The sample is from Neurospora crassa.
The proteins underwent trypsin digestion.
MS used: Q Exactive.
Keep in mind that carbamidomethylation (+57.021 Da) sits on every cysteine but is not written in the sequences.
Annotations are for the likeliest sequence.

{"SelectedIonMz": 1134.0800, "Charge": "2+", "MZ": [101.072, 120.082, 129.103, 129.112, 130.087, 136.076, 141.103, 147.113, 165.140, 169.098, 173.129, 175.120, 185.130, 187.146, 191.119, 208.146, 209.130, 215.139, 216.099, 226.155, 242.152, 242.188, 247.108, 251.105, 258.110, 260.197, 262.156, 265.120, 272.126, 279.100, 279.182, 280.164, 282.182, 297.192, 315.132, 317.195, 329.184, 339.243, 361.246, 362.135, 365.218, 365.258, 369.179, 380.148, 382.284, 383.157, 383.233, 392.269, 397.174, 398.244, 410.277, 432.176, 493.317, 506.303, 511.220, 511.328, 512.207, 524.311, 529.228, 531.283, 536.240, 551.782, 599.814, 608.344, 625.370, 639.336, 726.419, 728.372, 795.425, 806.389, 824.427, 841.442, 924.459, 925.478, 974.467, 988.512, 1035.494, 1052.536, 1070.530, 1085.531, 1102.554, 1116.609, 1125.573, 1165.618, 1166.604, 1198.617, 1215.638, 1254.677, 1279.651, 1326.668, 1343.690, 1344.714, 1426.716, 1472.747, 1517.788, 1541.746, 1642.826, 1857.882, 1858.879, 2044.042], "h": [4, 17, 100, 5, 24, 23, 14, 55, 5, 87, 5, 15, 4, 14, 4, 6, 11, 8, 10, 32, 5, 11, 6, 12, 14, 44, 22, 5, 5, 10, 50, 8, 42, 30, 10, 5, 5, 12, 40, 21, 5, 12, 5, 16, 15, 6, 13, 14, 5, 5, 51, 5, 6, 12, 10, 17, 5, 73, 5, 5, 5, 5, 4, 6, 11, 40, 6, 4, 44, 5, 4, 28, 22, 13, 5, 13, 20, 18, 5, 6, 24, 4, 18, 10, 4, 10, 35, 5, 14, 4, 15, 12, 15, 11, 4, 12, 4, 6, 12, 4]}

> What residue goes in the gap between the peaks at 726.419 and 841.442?
The gap amounts to 115.023; the matching residue is aspartate (D) at residue mass 115.027.

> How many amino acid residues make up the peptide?
Its length is 20 residues.

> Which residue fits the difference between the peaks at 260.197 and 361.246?
The difference is 101.049, which corresponds to threonine (T), residue mass 101.048.

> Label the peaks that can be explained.
y(1)-H2O at 129.103 | internal PA at 169.098 | y(4) at 524.311 | y(1) at 147.113 | b(4) at 410.277 | b(3)-H2O at 279.182 | y(7) at 795.425 | y(2) at 260.197 | internal PAI at 282.182 | y(3) at 361.246 | y(5) at 639.336 | b(11) at 1215.638 | b(2) at 226.155 | b(3) at 297.192 | b(8) at 841.442 | b(10) at 1102.554 | y(1)-NH3 at 130.087 | Y immonium at 136.076 | y(8) at 924.459 | internal DYT-H2O at 362.135 | y(9)-NH3 at 1035.494 | precursor-NH3++ at 1125.573 | y(9) at 1052.536 | b(5) at 511.328 | F immonium at 120.082 | internal DYT at 380.148 | a(4) at 382.284 | y(12) at 1426.716 | b(12) at 1343.690 | internal QE at 258.110 | internal IT-CO at 187.146 | internal PA-CO at 141.103 | b(4)-H2O at 392.269 | y(11) at 1279.651 | b(9) at 988.512 | y(16) isotope at 1858.879 | internal DY-CO at 251.105 | y(4)-H2O at 506.303 | y(13) at 1541.746 | b(2)-NH3 at 209.130 | b(13) at 1472.747 | b(6) at 625.370 | y(2)-H2O at 242.188 | y(10) at 1165.618 | internal QEG at 315.132 | b(11)-NH3 at 1198.617 | internal DY at 279.100 | internal TN at 216.099 | internal IT at 215.139 | b(3)-NH3 at 280.164 | internal YT-H2O at 247.108 | b(6)-NH3 at 608.344 | y(16) at 1857.882 | b(10)-NH3 at 1085.531 | b(7) at 726.419 | b(5)-H2O at 493.317 | b(2)-H2O at 208.146 | internal YT at 265.120 | b(10)++ at 551.782 | internal GVD at 272.126 | internal ITN at 329.184 | internal TNTD at 432.176 | internal IQ at 242.152 | Q immonium at 101.072 | b(11)-NH3++ at 599.814 | b(12)-NH3 at 1326.668 | internal AI at 185.130 | b(8)-NH3 at 824.427 | y(14) at 1642.826 | b(13)-NH3++ at 728.372

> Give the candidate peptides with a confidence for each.
KPAITNTDFNIQEGVDYTLK
How sure: 99%
Competing matches: n/a

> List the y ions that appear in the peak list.
y1, y2, y3, y4, y5, y7, y8, y9, y10, y11, y12, y13, y14 and y16.

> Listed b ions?
b2, b3, b4, b5, b6, b7, b8, b9, b10, b11, b12 and b13.

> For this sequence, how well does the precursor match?
Theoretical m/z 1134.0813; mass error -1.2 ppm.

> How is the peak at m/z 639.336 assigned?
Ion: y(5). m/z: 639.336. Corresponds to the last 5 residues (DYTLK), charge 1+.